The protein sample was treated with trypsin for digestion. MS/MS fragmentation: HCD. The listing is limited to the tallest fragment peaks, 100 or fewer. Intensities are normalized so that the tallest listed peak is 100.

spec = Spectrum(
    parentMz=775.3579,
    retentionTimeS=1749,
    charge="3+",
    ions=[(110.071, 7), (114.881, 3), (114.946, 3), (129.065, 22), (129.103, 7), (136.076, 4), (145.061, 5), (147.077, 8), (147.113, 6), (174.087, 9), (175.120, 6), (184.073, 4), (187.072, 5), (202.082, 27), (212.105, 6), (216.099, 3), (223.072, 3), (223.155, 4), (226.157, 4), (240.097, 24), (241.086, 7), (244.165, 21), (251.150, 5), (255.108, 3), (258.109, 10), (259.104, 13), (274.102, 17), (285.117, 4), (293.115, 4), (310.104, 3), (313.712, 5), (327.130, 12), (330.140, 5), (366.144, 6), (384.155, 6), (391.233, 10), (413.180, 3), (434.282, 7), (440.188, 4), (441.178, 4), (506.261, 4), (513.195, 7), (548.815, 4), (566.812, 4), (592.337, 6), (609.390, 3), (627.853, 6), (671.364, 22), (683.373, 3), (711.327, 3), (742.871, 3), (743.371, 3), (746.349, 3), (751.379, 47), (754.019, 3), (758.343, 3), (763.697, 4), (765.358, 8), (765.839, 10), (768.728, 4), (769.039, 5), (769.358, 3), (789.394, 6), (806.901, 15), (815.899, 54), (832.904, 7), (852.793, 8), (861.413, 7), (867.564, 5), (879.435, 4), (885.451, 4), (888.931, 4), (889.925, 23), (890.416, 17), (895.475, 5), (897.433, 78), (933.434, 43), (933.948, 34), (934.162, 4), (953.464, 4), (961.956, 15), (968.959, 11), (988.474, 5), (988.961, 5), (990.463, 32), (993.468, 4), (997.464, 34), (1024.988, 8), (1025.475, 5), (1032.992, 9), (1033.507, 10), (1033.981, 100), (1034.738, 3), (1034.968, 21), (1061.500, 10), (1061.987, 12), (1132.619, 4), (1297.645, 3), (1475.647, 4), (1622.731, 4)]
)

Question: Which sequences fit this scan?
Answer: EQSGEYEC(cam)SASNDVAAPVVRR - near certain, 99%

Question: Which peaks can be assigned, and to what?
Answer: {"136.076": "Imm-Y", "145.061": "int(SG)", "174.087": "int(SN-CO)", "175.120": "y1+", "184.073": "int(SN-H2O)", "187.072": "int(GE)", "202.082": "int(SN)", "216.099": "int(QS)", "240.097": "b2-H2O+", "241.086": "b2-NH3+", "258.109": "b2+", "274.102": "int(SGE)", "293.115": "int(EY)", "313.712": "y5++", "327.130": "b3-H2O+", "384.155": "b4-H2O+", "434.282": "y8++", "513.195": "b5-H2O+", "548.815": "y10++", "592.337": "y11++", "609.390": "y5-NH3+", "627.853": "y12++", "671.364": "y13++", "742.871": "y14-NH3++", "743.371": "y14-NH3++ isotope", "751.379": "y14++", "769.358": "precursor-H2O+++", "806.901": "y15-H2O++", "815.899": "y15++", "867.564": "y8+", "888.931": "y16-NH3++", "897.433": "y16++", "961.956": "y17++", "990.463": "y18++", "1024.988": "y19-H2O++", "1025.475": "y19-NH3++", "1033.981": "y19++"}

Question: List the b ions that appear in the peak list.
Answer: b2.